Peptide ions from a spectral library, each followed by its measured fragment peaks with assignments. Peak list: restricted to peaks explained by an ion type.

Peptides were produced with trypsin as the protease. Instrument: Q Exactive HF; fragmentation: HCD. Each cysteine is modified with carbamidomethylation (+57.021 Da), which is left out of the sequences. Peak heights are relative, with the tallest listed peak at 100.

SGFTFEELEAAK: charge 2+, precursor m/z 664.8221
(102.055,9) immonium E
(120.081,100) immonium F
(129.102,7) y1-H2O
(130.087,7) y1-NH3
(145.061,6) b2
(147.113,11) y1
(173.092,12) internal-EA-CO
(201.087,17) internal-EA
(215.139,7) internal-EL-CO
(218.151,5) y2
(221.129,8) internal-FT-CO
(243.136,4) internal-EL
(249.123,12) internal-FT
(277.118,6) internal-FE
(289.186,7) y3
(292.129,7) b3
(375.166,5) b4-H2O
(789.396,11) y7
(936.469,14) y8
(1037.515,15) y9
Posterior probability: 99%

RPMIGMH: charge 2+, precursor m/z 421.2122
(104.053,13) immonium M
(110.072,75) immonium H
(112.087,5) immonium R-NH3
(156.077,100) y1
(237.134,2) b2-NH3
(269.105,2) y2-H2O
(287.116,3) y2
(344.138,4) y3
(385.200,3) b3
(412.206,4) prec-H2O 2+
(527.310,3) a5
(538.280,3) b5-NH3
(555.306,20) b5
(658.352,37) a6
(685.312,2) y6
(686.347,21) b6
Posterior probability: 98%

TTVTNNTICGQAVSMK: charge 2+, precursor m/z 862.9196
(130.086,32) y1-NH3
(147.113,49) y1
(175.108,28) a2
(185.092,69) b2-H2O
(203.103,60) b2
(216.097,21) internal-TN
(284.160,69) b3-H2O
(365.186,100) y3
(385.209,25) b4-H2O
(464.253,23) y4
(535.288,25) y5
(720.371,41) y7
(880.395,81) y8
(993.477,52) y9
(1094.526,44) y10
(1322.609,45) y12
(1423.647,42) y13
Posterior probability: 99%

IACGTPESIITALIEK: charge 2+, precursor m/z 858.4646
(133.043,47) immonium C(cam)
(147.113,6) y1
(157.133,12) a2
(185.128,14) b2
(218.059,15) internal-CG
(227.102,10) internal-PE
(232.074,14) internal-AC
(258.144,7) y2-H2O
(276.155,11) y2
(289.095,6) internal-ACG
(301.096,20) internal-CGT-H2O
(314.134,7) internal-PES
(319.106,38) internal-CGT
(345.159,16) b3
(389.238,9) y3
(390.143,11) internal-ACGT
(427.217,7) internal-PESI
(475.232,8) a5
(485.217,12) b5-H2O
(502.322,9) y4
(503.229,7) b5
(540.302,7) internal-PESII
(573.359,8) y5
(607.354,14) y11 2+
(648.874,6) y12-H2O 2+
(674.406,18) y6
(787.490,15) y7
(900.574,6) y8
(987.606,13) y9
(1116.646,7) y10
(1213.700,100) y11
(1314.742,6) y12
(1371.768,16) y13
Posterior probability: 99%

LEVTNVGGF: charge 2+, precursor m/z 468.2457
(102.055,7) immonium E
(115.051,4) internal-GG
(120.081,100) immonium F
(166.086,100) y1
(173.128,11) internal-VT-CO
(201.124,8) internal-VT
(214.119,8) internal-NV
(215.139,16) a2
(216.098,14) internal-TN
(223.108,36) y2
(243.134,27) b2
(280.128,6) y3
(297.154,4) internal-VTN-H2O
(315.164,9) internal-VTN
(342.202,6) b3
(557.293,8) b5
Posterior probability: 99%